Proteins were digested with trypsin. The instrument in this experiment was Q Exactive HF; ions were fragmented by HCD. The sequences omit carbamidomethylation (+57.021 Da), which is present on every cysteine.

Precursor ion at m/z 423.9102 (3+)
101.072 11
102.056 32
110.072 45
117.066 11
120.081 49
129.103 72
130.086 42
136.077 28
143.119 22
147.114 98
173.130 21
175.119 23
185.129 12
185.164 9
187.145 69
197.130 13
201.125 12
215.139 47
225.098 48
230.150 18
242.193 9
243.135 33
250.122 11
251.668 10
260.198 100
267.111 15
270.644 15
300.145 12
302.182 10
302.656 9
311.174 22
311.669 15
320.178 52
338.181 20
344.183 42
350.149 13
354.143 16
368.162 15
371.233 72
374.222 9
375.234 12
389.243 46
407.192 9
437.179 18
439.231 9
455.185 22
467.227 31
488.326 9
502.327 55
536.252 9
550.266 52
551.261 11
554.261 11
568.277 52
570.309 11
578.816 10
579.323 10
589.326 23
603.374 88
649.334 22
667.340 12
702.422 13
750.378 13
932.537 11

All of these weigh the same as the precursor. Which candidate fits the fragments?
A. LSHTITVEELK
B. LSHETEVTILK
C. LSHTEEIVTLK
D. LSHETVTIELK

Choice D, LSHETVTIELK.

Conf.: near certain
Fragment assignments:
102.056: immonium E
110.072: immonium H
129.103: y1-18
130.086: y1-17
147.114: y1
173.130: a2
187.145: int. TI-28
197.130: int. TI-18
201.125: b2
215.139: int. TI
225.098: int. SH
243.135: int. IE
251.668: y4^2+
260.198: y2
267.111: int. HE
320.178: b3-18
338.181: b3
344.183: int. TIE
354.143: int. SHE
371.233: y3-18
389.243: y3
439.231: a4
467.227: b4
502.327: y4
550.266: b5-18
568.277: b5
570.309: y10-17^2+
578.816: y10^2+
603.374: y5
649.334: b6-18
667.340: b6
750.378: b7-18
932.537: y8